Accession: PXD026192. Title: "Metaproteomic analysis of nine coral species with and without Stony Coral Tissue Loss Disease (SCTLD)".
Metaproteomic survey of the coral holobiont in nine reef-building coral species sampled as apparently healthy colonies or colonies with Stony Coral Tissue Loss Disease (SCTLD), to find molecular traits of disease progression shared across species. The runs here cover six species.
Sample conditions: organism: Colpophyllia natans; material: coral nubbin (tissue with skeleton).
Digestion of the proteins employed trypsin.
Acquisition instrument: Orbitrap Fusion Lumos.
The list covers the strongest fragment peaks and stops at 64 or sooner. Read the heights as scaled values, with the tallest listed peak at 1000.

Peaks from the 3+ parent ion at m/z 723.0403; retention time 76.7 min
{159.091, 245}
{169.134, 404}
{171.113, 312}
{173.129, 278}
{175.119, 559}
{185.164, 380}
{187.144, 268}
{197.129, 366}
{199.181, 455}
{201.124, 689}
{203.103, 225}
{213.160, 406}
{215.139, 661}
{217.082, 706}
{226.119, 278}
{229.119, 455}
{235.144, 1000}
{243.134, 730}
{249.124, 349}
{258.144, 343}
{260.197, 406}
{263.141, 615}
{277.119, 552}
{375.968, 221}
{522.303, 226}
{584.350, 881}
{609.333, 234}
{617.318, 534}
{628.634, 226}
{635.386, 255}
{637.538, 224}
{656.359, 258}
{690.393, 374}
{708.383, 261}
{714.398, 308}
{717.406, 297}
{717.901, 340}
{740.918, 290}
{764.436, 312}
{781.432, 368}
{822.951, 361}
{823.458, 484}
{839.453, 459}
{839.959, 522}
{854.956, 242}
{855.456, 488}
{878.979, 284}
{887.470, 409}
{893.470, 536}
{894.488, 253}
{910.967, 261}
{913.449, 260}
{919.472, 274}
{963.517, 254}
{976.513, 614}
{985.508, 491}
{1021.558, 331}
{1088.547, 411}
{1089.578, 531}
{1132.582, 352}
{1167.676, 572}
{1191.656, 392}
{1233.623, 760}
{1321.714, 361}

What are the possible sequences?
1) TDLEM[Oxidation]QIEGLKEELAYLR	99%

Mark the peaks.
217.082,b2
175.119,y1
893.470,y7
855.456,y14++ isotope
823.458,y14-CH4SO++ isotope
887.470,y15-CH4SO++
1191.656,y10
781.432,y13++
822.951,y14-CH4SO++
1021.558,y8
764.436,y6
717.406,y12++
919.472,y15++
910.967,y15-NH3++
635.386,y5
854.956,y14++
522.303,y4

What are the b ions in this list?
b2.

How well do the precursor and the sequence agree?
Since the calculated m/z is 723.0366, the error works out to +5.2 ppm.

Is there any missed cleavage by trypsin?
1, on the C-terminal side of K11.

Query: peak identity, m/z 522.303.
The annotation at m/z 522.303 is y4, which stands for the last 4 residues (AYLR), charge 1+.